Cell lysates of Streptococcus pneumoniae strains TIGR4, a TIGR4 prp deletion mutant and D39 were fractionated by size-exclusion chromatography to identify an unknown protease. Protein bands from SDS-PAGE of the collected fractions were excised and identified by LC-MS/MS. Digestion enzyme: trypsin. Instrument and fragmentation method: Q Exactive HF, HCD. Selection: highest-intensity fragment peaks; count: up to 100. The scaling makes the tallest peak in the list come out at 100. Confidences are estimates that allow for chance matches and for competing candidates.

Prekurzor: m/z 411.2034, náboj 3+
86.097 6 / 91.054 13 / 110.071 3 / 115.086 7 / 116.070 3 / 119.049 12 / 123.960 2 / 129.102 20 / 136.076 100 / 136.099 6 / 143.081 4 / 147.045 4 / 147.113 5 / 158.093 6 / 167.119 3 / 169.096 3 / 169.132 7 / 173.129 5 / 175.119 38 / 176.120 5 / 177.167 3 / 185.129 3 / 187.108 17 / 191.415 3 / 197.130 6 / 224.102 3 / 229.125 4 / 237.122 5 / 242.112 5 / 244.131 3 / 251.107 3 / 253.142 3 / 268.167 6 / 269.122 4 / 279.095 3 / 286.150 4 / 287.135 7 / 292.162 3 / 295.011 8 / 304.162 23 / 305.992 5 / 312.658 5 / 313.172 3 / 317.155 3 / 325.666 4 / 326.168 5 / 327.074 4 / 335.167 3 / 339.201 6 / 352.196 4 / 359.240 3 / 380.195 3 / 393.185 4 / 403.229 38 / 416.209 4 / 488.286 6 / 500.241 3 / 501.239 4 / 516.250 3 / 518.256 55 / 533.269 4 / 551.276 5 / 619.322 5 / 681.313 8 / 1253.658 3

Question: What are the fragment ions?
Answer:
* 175.12 = y1 +R
* 304.16 = y2 +E
* 403.23 = y3 +V
* 518.26 = y4 +D
* 681.31 = y5 +Y
* 292.16 = b2 +YK
* 551.28 = b5 +GTT
* 158.09 = y1-17
* 286.15 = y2-18
* 287.14 = y2-17
* 500.24 = y4-18
* 533.27 = b5-18
* 279.10 = int YD
* 136.08 = immonium Y
* 176.12 = y1 isotope

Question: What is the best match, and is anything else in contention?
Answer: YKGTTYDVER
Estimated probability: 98%

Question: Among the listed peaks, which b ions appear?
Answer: b2 and b5.